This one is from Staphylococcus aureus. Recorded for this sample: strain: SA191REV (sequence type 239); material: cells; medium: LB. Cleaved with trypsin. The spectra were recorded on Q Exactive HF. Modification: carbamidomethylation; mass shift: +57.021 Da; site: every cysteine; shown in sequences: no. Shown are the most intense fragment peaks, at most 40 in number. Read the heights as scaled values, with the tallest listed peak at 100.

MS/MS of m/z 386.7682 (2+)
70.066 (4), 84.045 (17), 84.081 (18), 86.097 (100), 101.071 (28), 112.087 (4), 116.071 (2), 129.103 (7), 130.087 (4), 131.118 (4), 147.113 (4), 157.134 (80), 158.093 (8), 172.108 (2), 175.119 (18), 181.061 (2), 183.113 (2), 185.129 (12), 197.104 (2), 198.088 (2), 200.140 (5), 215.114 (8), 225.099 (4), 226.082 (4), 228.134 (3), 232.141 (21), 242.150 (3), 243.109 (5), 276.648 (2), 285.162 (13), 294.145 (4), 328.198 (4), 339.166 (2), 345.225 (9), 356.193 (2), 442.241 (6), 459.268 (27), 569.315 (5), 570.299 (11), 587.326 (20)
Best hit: unknown